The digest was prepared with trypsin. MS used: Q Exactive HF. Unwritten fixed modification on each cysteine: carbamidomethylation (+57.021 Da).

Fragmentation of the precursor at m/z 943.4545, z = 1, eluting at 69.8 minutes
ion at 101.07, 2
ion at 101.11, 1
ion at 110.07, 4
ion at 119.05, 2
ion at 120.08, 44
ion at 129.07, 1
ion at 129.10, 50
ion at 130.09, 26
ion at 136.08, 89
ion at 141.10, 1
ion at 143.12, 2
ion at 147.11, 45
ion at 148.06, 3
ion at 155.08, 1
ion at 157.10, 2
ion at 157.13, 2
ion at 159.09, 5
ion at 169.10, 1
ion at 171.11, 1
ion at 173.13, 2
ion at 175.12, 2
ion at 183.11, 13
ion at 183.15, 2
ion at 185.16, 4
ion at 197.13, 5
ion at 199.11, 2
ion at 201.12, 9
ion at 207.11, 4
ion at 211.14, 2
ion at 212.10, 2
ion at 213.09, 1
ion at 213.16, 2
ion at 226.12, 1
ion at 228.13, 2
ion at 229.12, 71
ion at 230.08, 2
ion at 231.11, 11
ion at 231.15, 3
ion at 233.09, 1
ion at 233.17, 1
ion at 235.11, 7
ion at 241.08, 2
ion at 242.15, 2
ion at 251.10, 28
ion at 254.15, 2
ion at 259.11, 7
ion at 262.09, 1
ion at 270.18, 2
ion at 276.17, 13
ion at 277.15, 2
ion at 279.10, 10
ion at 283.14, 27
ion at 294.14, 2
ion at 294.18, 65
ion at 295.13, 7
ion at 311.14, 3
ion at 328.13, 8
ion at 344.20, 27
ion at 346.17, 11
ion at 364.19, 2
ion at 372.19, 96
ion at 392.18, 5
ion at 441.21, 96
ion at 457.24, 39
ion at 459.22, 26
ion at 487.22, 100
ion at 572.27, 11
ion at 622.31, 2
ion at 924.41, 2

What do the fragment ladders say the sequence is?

The precursor at m/z 943.4545 with charge 1+ has a neutral mass of 942.447 Da.

y series, C-terminal residue first, counted from water plus a proton (19.018):
y1 147.11: +128.09 = K
y2 294.18: +147.07 = F
y3 457.24: +163.06 = Y
y4 572.27: +115.03 = D
From the end of the y ladder to the whole peptide (MH+): 371.18 = a gap, left open

In the b series, reading runs from the N-terminus and begins at a proton (1.007):
b2 259.11: +258.10 = possibly E + E
b3 372.19: +113.08 = L/I
b4 487.22: +115.03 = D
The last b ion falls 438.22 short of MH+ minus water, which corresponds to a gap, left open

That gives <258.10>LDYFK; these steps do not settle the rest. L is written for L/I.

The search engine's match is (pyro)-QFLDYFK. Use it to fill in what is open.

(pyro)-QF weighs 258.100, for the gap of 258.10.
Total: 942.449 Da calculated, 942.447 Da from the precursor.

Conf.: confident, 99%
What each peak is: 101.07 = immonium Q | 101.11 = immonium K | 120.08 = immonium F | 129.10 = y1-H2O+ | 136.08 = immonium Y | 147.11 = y1+ | 201.12 = LD-CO internal | 229.12 = LD internal | 231.11 = a2+ | 251.10 = DY-CO internal | 259.11 = b2+ | 276.17 = y2-H2O+ | 279.10 = DY internal | 283.14 = YF-CO internal | 294.18 = y2+ | 311.14 = YF internal | 344.20 = a3+ | 372.19 = b3+ | 392.18 = LDY internal | 457.24 = y3+ | 459.22 = a4+ | 487.22 = b4+ | 572.27 = y4+